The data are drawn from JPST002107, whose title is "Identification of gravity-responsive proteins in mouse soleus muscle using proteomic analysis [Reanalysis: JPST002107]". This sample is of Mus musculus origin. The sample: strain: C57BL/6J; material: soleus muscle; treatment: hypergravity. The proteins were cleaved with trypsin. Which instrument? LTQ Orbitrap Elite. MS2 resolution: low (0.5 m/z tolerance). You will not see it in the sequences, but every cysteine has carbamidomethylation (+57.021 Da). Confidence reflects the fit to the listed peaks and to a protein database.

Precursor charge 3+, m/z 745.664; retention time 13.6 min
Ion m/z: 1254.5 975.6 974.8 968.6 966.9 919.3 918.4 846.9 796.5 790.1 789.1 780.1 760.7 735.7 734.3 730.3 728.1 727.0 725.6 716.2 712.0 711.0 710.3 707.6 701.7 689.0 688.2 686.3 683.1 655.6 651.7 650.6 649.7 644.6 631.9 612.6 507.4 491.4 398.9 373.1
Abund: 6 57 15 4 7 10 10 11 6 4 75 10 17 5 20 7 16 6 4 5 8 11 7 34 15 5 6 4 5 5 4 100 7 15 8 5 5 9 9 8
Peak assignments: y7(2+) (398.9), y9(2+) (491.4), y12(2+) (655.6), y14(2+) (760.7), y14(3+) (507.4), y15(2+) (789.1), y18(2+) (918.4), y19(2+) (974.8), y19(3+) (650.6), y21(3+) (707.6), b8 (716.2), b13 (1254.5), y15-18(2+) (780.1), y19-18(3+) or b20(3+) (644.6), y21-18(3+) or y21-17(3+) (701.7)
Possible peptides:
#1 DGNP(+15.99)GSDGPP(+15.99)GRDGQP(+15.99)GHKGER	unlikely, 35%